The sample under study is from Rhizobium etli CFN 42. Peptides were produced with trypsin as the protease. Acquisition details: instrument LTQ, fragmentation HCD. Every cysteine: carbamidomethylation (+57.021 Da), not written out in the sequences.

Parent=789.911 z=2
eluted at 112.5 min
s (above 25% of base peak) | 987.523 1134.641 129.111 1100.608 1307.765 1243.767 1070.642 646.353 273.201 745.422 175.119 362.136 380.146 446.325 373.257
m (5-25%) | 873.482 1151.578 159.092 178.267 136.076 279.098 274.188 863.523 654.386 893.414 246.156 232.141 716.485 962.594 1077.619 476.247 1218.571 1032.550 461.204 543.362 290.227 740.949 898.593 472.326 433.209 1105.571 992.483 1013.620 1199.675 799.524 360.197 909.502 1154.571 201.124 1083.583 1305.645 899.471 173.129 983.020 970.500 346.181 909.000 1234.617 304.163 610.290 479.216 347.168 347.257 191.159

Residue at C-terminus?
Residue: arginine (R).

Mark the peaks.
ion	m/z
y(1)	175.12
y(2)	246.16
y(4)	476.25
y(6)	646.35
y(7)	745.42
y(8)	873.48
y(9)	987.52
y(10)	1100.61
y(11)	1199.68
b(2)	279.10
b(3)	380.15
b(4)	479.22
y(9)-NH3	970.50
y(10)-NH3	1083.58
b(3)-H2O	362.14
b(4)-H2O	461.20
imm. Y	136.08

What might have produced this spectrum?
YDTVINQVGITEAR
Probability correct: 99%
Other possibilities: none close

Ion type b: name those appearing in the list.
b2, b3 and b4.

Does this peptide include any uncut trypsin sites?
No site was missed.

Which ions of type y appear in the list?
y1, y2, y4, y6, y7, y8, y9, y10 and y11.